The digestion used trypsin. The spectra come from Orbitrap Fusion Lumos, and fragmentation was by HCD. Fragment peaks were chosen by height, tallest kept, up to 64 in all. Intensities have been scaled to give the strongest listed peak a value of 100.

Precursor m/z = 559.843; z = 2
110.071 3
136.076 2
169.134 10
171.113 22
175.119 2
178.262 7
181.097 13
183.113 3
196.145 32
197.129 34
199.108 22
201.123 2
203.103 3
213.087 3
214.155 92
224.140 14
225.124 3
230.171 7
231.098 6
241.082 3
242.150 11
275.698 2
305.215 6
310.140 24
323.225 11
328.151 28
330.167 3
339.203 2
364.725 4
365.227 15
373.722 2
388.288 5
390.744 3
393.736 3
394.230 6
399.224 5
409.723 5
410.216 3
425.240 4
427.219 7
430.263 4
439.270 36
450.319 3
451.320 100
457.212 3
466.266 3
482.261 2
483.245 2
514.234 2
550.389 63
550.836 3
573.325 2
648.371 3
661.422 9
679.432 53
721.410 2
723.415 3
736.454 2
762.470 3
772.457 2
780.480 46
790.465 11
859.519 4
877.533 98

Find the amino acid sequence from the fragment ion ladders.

At charge 2+, a precursor m/z of 559.843 gives a neutral mass of 1117.671 Da.

From a start of water plus a proton (19.018), the y ions read from the C-terminal end:
y1 451.320: +432.302 = K(+304.21)
y2 550.389: +99.069 = V
y3 679.432: +129.043 = E
y4 780.480: +101.048 = T
y5 877.533: +97.053 = P
Gap from the last y ion to MH+: 241.15 = a gap that fits L/I + Q (order open)

b-ion series, N-terminus onward, starting at 1.007 (a proton):
b2 242.150: +241.143 = a gap that fits L/I + Q (order open)
b3 339.203: +97.053 = P

Partial sequence: <241.143>PTEVK[TMTpro].

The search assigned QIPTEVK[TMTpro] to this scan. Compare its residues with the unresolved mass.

- QI: calculated 241.143, observed 241.143
Its calculated mass is 1117.667 Da, and the precursor gives 1117.671.

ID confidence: 98%
Ion assignments: 171.113 [int(PT-28)], 181.097 [int(PT-18)], 199.108 [int(PT)], 203.103 [int(TE-28)], 213.087 [int(TE-18)], 214.155 [a_2], 224.140 [b_2-18], 225.124 [b_2-17], 231.098 [int(TE)], 242.150 [b_2], 305.215 [cleaved tag], 310.140 [int(PTE-18)], 328.151 [int(PTE)], 330.167 [int(TEV)], 339.203 [b_3], 390.744 [y_4^2], 427.219 [int(PTEV)], 430.263 [y_5-18^2], 439.270 [y_5^2], 451.320 [y_1], 550.389 [y_2], 550.836 [p-18^2], 661.422 [y_3-18], 679.432 [y_3], 762.470 [y_4-18], 780.480 [y_4], 859.519 [y_5-18], 877.533 [y_5]